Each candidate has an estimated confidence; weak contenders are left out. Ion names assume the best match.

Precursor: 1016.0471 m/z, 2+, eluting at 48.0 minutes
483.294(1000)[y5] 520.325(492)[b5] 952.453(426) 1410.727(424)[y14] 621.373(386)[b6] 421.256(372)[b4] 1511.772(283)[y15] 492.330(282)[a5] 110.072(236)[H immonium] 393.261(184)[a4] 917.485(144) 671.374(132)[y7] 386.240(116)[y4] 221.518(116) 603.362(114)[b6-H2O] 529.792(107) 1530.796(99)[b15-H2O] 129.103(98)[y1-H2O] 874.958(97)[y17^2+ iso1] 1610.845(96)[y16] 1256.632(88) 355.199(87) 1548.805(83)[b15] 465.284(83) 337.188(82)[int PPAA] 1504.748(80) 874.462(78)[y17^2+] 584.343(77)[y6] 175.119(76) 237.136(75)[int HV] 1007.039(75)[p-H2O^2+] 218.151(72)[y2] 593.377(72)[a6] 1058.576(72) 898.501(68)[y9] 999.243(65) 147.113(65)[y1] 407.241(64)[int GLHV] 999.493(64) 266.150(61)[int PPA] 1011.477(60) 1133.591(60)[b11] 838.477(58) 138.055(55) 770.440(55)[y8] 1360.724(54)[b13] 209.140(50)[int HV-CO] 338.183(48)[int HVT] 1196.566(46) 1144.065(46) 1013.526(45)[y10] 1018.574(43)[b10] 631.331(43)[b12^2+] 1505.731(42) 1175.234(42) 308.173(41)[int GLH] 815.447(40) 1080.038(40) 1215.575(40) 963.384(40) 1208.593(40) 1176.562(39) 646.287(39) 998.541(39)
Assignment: LGLHVTPSNVDQVSTPPAAK
ID confidence: 99%
Precursor mass error: -0.0 ppm
Bond coverage: 13 of 19
Protein match: Bromodomain adjacent to zinc finger domain protein 1A (BAZ1A, Q9NRL2)
Order not shown by the fragments: L1-L3, P7-V10, P17-A18

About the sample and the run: Biological source: Homo sapiens. Enzyme: trypsin. Method used for fragmentation: HCD.